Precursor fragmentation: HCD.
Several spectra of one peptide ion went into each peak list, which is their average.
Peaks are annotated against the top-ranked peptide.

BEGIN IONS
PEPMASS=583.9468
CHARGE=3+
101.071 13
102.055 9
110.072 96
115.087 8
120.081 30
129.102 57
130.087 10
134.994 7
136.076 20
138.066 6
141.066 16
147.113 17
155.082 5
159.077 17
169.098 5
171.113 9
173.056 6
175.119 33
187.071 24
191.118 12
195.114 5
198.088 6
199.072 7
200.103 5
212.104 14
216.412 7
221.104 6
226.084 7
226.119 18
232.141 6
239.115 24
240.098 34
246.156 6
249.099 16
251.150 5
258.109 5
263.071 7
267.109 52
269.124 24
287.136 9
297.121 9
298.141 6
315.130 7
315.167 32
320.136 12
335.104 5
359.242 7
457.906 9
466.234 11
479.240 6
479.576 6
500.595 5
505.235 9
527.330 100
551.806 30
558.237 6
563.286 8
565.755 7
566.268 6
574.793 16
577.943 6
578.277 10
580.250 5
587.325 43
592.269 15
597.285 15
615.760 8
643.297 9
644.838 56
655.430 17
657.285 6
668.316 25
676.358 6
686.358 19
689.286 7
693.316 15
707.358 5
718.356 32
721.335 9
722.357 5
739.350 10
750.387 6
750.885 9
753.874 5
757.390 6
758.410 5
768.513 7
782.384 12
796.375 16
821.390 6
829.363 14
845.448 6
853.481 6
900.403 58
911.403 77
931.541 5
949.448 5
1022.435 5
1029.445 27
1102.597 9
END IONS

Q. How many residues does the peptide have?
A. Residues: 17.

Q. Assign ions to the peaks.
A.
159.077: a2
175.119: y1
187.071: b2
226.084: b3-H2O
246.156: y2
287.136: a4
297.121: b4-H2O
315.130: b4
335.104: internal-GNM[Dioxidation]
359.242: y3
527.330: y5
551.806: y10++
577.943: prec-H2O+++
578.277: prec-NH3+++
587.325: y11++
644.838: y12++
655.430: y6
686.358: y13-CH4SO++
718.356: y13++
750.387: y15-CH4SO++
750.885: y15-CH4SO++ isotope
753.874: y14++
768.513: y7
782.384: y15++
931.541: y8
1102.597: y10

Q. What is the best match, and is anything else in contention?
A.
* ADGAM[Oxidation]DAGNM[Dioxidation]LKPALAR (99%)